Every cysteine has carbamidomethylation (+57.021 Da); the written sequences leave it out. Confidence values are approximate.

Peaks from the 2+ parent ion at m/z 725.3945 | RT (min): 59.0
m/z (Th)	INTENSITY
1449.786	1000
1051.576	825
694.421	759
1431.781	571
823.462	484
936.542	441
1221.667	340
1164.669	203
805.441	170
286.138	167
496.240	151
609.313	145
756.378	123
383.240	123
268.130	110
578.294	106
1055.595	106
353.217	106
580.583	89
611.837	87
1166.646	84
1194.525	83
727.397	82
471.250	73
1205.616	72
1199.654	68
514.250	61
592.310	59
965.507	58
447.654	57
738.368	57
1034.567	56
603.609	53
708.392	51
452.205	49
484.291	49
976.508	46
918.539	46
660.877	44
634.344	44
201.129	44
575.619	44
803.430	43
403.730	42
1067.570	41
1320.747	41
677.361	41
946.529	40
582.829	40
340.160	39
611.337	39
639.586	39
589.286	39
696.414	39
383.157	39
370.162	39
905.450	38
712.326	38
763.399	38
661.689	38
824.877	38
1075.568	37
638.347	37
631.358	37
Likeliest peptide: EVGLDIEPLTHVK [high]
Calculated monoisotopic mass: 1448.7875 Da | Matched intensity: 67% | Backbone bonds with an ion: 9 of 12 | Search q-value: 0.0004 | Neutral mass: 1448.774 Da
Peak assignments:
* 268.13 = b3-H2O
* 286.14 = b3
* 383.24 = y3
* 403.73 = y7-NH3(2+)
* 484.29 = y4
* 496.24 = b5-H2O
* 514.25 = b5
* 582.83 = y10(2+)
* 609.31 = b6-H2O
* 611.34 = y11(2+)
* 660.88 = y12(2+)
* 694.42 = y6
* 738.37 = b7-H2O
* 756.38 = b7
* 805.44 = y7-H2O
* 823.46 = y7
* 918.54 = y8-H2O
* 936.54 = y8
* 1034.57 = y9-NH3
* 1051.58 = y9
* 1067.57 = b10
* 1164.67 = y10
* 1221.67 = y11
* 1320.75 = y12
* 1449.79 = p

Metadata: Peptides were produced with trypsin as the protease. The mass spectrometer used for acquisition was timsTOF Pro.